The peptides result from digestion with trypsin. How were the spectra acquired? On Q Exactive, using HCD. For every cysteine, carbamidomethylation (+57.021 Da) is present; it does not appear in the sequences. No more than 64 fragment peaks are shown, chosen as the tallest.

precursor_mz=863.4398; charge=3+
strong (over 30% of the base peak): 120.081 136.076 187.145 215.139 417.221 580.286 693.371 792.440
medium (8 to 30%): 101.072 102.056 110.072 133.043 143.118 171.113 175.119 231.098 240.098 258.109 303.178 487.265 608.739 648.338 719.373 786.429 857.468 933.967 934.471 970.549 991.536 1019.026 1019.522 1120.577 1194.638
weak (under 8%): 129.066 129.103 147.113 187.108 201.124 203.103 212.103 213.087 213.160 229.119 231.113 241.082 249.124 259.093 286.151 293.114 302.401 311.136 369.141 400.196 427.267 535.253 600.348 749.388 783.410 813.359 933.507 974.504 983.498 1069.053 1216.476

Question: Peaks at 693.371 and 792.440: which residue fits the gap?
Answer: Delta = 99.069; match: valine (V) (residue mass 99.068).

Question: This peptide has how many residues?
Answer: Its length is 21 residues.

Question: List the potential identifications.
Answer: TIYEK(gg)LASAFTEEQAVLYNQR
Estimated probability: 99%

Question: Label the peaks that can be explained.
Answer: 187.145 = a2 | 693.371 = y5 | 580.286 = y4 | 792.440 = y6 | 417.221 = y3 | 215.139 = b2 | 120.081 = imm F | 136.076 = imm Y | 175.119 = y1 | 991.536 = y8 | 101.072 = imm Q | 143.118 = int(AV-CO) | 303.178 = y2 | 102.056 = imm E | 171.113 = int(AV) | 231.098 = int(TE) | 240.098 = int(EQ-H2O) | 1120.577 = y9 | 648.338 = int(IYEK(gg)) | 258.109 = int(EQ) | 241.082 = int(EE-H2O) | 293.114 = int(YE) | 535.253 = int(YEK(gg)) | 427.267 = int(K(gg)LA) | 974.504 = y8-NH3 | 749.388 = b5 | 933.507 = b7 | 286.151 = y2-NH3 | 249.124 = int(FT) | 400.196 = y3-NH3 | 213.160 = int(VL) | 213.087 = int(TE-H2O) | 259.093 = int(EE) | 231.113 = int(FT-H2O) | 203.103 = int(TE-CO)
Probable second peptide in the scan: ANEFHDVNCEVVAVSVDSHFSHLAWINTPR/4 at m/z 863.41, with 487.265 = y4 | 600.348 = y5 | 786.429 = y6 | 813.359 = b7 | 857.468 = y7 | 970.549 = y8 | 1194.638 = y10 | 1216.476 = b10